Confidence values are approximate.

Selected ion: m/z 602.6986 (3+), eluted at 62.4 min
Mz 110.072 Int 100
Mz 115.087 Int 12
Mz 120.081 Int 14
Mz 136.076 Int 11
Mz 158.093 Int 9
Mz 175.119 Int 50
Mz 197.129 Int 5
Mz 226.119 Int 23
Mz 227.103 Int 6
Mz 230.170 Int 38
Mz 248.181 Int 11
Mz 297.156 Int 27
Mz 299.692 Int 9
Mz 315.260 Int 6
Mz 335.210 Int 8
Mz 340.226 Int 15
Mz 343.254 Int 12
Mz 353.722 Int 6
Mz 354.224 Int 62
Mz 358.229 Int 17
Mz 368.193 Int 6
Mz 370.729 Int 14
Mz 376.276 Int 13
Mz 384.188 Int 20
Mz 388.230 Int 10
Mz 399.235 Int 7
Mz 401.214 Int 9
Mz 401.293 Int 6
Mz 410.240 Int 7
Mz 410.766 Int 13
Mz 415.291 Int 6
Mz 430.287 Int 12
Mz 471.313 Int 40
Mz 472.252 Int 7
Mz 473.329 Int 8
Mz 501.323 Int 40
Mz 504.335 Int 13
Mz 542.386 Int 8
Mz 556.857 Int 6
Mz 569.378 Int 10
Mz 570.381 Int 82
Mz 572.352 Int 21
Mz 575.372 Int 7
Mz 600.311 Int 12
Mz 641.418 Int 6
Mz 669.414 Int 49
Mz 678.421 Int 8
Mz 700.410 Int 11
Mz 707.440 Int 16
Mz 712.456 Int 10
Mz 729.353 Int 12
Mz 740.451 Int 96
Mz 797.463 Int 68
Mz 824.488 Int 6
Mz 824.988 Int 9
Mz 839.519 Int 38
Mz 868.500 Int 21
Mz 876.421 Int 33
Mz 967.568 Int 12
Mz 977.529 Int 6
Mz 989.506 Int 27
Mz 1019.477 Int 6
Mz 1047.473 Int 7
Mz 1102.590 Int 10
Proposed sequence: [TMT6plex]-LSAPAAVVAPQAIAAAR, probability 99%
Elemental formula: C78[13C]4H141N22[15N]O22 | Monoisotopic mass: 1805.0726 Da | Mass error: +0.8 ppm | Matched intensity: 44% | Bond coverage: 12 of 16 | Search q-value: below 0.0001 | Protein match: Branched-chain amino-acid ABC transport system periplasmic binding protein (SEA0029, Q935X0) | Location: 153-169 | Order not shown by the fragments: P4-A5, A12-I13
Explained peaks: 158.093 -> y1-NH3; 175.119 -> y1; 230.170 -> cleaved tag; 297.156 -> internal APQ; 315.260 -> a1; 343.254 -> b1; 368.193 -> internal APQA; 388.230 -> y4; 399.235 -> y8++; 410.240 -> internal PQAI; 430.287 -> b2; 473.329 -> a3; 501.323 -> b3; 572.352 -> y6; 641.418 -> a5; 669.414 -> b5; 700.410 -> y7; 712.456 -> a6; 740.451 -> b6; 797.463 -> y8; 839.519 -> b7; 868.500 -> y9; 967.568 -> y10
Probably mixed in: [TMT6plex]-QLVHLLFEQAPER, charge 3, m/z 603.68; its peaks: 401.214 -> y3; 471.313 -> b2; 472.252 -> y4; 570.381 -> b3; 600.311 -> y5; 707.440 -> b4; 729.353 -> y6; 876.421 -> y7; 989.506 -> y8; 1102.590 -> y9

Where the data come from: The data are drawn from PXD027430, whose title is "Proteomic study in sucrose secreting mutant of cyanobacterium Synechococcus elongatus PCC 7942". The sample under study is from Synechococcus elongatus PCC 7942 = FACHB-805. Sample details: strain: PCC 7942. The protein sample was treated with trypsin for digestion. The mass spectrometer was Q Exactive HF.